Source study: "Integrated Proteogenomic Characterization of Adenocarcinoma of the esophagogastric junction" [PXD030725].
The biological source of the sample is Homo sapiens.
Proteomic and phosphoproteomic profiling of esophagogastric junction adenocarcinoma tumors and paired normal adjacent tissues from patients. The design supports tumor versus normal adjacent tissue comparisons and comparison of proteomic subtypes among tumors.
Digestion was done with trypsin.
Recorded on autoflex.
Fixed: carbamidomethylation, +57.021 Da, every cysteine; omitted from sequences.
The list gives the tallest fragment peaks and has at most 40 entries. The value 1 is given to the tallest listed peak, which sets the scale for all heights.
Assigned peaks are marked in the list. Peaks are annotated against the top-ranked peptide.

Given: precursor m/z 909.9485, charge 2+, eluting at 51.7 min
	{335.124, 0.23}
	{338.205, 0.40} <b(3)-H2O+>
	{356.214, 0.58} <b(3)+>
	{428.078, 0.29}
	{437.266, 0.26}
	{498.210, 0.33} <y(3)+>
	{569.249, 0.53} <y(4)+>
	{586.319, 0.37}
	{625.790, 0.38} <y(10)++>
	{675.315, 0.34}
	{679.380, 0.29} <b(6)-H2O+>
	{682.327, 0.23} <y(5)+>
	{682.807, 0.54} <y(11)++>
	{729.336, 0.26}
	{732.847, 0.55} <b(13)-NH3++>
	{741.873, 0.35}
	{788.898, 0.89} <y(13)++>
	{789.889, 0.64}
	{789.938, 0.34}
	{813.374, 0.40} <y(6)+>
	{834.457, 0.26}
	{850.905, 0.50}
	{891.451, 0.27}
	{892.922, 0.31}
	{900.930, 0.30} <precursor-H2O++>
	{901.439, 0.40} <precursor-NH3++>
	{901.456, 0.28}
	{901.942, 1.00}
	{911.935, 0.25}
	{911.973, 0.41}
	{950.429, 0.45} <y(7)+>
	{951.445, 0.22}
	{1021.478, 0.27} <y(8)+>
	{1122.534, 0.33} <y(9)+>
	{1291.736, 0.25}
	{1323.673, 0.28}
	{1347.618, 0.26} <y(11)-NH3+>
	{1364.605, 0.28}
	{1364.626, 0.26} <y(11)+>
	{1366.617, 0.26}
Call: EILVNQTAHMLACYR - 99%
Modified residues: only the fixed ones
Precursor error: -5.1 ppm
Intensity explained: 49%
Bond coverage: 11 of 14
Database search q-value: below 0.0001
Precursor neutral mass: 1817.882 Da
Order not shown by the fragments: E1-I2, C13-R15